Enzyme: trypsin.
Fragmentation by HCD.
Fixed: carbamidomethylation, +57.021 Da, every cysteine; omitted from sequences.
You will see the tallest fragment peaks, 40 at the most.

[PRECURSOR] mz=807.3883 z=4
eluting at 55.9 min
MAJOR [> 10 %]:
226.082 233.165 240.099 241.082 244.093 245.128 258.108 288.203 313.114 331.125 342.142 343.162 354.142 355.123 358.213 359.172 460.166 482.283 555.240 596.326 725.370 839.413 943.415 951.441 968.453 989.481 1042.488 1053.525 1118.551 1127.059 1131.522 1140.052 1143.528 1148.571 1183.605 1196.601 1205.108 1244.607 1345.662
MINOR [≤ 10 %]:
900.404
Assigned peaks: y2 +IR (288.203) | y4 +GH (482.283) | y5 +N (596.326) | y6 +E (725.370) | y7 +N (839.413) | y8 +E (968.453) | y9 +Y (1131.522) | y10 +L (1244.607) | y11 +T (1345.662) | y16²⁺ (989.481) | y18²⁺ +FK[Carbamyl] (1148.571) | y19²⁺ +I (1205.108) | b3 +SDQ (331.125) | b4 +E (460.166) | y18-NH3²⁺ (1140.052) | y19-NH3²⁺ (1196.601) | b3-H2O (313.114) | internal QE-H2O (240.099) | internal DQ (244.093) | internal PF (245.128) | internal QE (258.108) | internal PFI (358.213) | internal NPF (359.172)
Possible identities: {"SDQENPFIFK[Carbamyl]SNRFQTLYENENGHIR": "very likely"}
Monoisotopic mass: 3225.5228 Da; Explained intensity: 67%; Bond coverage: 14 of 25; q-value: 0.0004; Neutral mass: 3225.524 Da